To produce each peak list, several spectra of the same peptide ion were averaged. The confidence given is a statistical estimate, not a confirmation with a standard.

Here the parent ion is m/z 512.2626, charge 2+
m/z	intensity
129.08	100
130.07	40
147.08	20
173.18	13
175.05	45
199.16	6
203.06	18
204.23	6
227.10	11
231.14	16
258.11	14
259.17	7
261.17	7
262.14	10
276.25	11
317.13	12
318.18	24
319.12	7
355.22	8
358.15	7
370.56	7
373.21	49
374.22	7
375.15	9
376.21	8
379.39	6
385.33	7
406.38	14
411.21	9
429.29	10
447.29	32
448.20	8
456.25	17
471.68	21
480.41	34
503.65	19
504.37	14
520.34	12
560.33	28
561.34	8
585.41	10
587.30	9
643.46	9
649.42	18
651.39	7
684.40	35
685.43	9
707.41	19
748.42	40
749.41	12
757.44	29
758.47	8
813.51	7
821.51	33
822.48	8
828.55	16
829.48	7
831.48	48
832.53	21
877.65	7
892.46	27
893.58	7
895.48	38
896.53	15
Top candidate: KFVEM[Oxidation]PEK
Confidence: secure, 99%
Mods: oxidation on M5
Formula: C46H74N10O14S
Ion assignments:
129.08	100	y1-H2O
130.07	40	?
147.08	20	y1
173.18	13	?
175.05	45	?
199.16	6	?
203.06	18	?
204.23	6	?
227.10	11	?
231.14	16	?
258.11	14	y2-H2O or b2-H2O
259.17	7	?
261.17	7	?
262.14	10	?
276.25	11	y2 or b2
317.13	12	?
318.18	24	?
319.12	7	?
355.22	8	y3-H2O
358.15	7	b3-NH3
370.56	7	?
373.21	49	y3
374.22	7	y3 13C
375.15	9	?
376.21	8	?
379.39	6	?
385.33	7	?
406.38	14	?
411.21	9	?
429.29	10	?
447.29	32	?
448.20	8	?
456.25	17	?
471.68	21	?
480.41	34	?
503.65	19	?
504.37	14	b4
520.34	12	y4
560.33	28	?
561.34	8	?
585.41	10	?
587.30	9	?
643.46	9	?
649.42	18	y5
651.39	7	b5
684.40	35	?
685.43	9	?
707.41	19	?
748.42	40	y6
749.41	12	y6 13C
757.44	29	?
758.47	8	?
813.51	7	?
821.51	33	?
822.48	8	?
828.55	16	?
829.48	7	?
831.48	48	?
832.53	21	?
877.65	7	?
892.46	27	?
893.58	7	?
895.48	38	y7
896.53	15	y7 13C

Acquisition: Species: Zea mays. Dissociation method: HCD. Fragment m/z values are accurate only to about 0.5.